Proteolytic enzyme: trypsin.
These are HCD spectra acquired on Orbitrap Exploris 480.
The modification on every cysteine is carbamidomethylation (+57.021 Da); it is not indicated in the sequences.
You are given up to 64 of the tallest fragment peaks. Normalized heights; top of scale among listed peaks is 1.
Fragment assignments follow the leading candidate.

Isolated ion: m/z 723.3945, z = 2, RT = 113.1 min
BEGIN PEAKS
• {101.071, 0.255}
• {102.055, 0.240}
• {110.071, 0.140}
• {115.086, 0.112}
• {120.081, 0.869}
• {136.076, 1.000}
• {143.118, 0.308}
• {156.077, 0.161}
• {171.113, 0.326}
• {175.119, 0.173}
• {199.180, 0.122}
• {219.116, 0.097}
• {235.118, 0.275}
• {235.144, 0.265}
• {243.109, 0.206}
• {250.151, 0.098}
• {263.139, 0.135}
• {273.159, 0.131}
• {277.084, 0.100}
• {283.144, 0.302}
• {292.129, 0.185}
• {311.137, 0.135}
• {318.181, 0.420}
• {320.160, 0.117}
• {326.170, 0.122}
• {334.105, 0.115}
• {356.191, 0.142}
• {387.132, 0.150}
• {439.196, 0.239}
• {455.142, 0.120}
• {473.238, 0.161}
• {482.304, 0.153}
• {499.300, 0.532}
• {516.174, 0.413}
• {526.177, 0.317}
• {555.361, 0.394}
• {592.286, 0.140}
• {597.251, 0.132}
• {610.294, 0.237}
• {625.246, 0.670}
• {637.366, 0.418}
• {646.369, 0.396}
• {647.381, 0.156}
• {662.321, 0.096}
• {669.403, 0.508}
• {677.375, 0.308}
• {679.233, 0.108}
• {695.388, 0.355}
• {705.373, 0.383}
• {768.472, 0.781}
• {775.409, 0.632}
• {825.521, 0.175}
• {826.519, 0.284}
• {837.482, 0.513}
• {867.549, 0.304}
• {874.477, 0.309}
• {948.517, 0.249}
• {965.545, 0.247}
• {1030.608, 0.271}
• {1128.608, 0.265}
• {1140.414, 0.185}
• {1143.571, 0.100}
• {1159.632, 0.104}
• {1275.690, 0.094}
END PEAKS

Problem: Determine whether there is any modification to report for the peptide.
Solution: None to report.

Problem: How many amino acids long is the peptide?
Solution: Length: 13 residues.

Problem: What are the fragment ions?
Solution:
156.077 y1
243.109 y2
356.191 y3
637.366 y6
837.482 y8
965.545 y9
1128.608 y10
171.113 b2
318.181 b3
948.517 y9-NH3
143.118 a2
439.196 internal FYQ
101.071 imm(Q)
110.071 imm(H)
120.081 imm(F)
136.076 imm(Y)

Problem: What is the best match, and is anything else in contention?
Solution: AVFYQISPALLSH
Est. probability: 99%
Could also be: nothing close

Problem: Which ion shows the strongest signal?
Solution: m/z 136.076 is assigned as imm(Y), that is, the immonium ion of tyrosine.

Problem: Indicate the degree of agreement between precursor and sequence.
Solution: The error is +2.1 ppm relative to the theoretical m/z of 723.3930.